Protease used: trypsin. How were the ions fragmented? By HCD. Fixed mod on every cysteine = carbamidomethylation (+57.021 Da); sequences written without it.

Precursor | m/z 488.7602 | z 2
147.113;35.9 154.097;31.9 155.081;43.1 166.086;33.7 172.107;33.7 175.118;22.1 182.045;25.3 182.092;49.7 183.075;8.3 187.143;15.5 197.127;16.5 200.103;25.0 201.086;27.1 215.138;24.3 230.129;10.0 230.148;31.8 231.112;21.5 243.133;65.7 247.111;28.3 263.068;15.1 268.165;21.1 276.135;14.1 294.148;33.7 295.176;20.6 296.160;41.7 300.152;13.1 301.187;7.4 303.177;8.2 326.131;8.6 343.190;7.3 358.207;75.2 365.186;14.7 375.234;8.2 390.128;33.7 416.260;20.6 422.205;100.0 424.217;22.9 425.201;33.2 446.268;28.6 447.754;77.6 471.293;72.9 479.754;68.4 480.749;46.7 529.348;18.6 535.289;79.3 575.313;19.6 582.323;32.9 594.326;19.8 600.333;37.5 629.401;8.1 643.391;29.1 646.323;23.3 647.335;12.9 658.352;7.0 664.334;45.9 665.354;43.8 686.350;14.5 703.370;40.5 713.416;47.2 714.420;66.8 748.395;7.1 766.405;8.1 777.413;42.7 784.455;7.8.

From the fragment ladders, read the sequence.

The precursor appears at m/z 488.7602 with charge 2+; its neutral mass is 975.506 Da.

The y ions, taken from the C-terminus, build up from water plus a proton (19.018):
y1 147.113: +128.095 = K
y2 294.148: +147.035 = M(+15.99)
y3 365.186: +71.038 = A
y4 422.205: +57.019 = G
y5 535.289: +113.084 = L/I
y6 664.334: +129.045 = E
y7 777.413: +113.079 = L/I
Subtracting the last y ion from MH+: 199.10 = tentatively A + Q, order unknown

Partial sequence: <199.10>LELGAM(+15.99)K. I and L are not distinguished.

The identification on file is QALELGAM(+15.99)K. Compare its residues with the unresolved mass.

The gap of 199.10 is QA, calculated 199.096.
The whole peptide comes to 975.506 Da, against 975.506 measured.

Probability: 99%
Peak assignments: 422.205 [y4] | 535.289 [y5] | 358.207 [y4-CH4SO] | 471.293 [y5-CH4SO] | 479.754 [p-H2O++] | 182.092 [b2-H2O] | 713.416 [y7-CH4SO] | 664.334 [y6] | 665.354 [b7-H2O] | 777.413 [y7] | 296.160 [b3-NH3] | 600.333 [y6-CH4SO] | 147.113 [y1] | 172.107 [a2] | 294.148 [y2] | 425.201 [b4-NH3] | 230.148 [y2-CH4SO] | 200.103 [b2] | 646.323 [y6-H2O] | 424.217 [b4-H2O] | 295.176 [b3-H2O] | 594.326 [b6-H2O] | 365.186 [y3] | 276.135 [y2-H2O] | 183.075 [b2-NH3] | 766.405 [b8-CH4SO] | 784.455 [y8-CH4SO] | 301.187 [y3-CH4SO]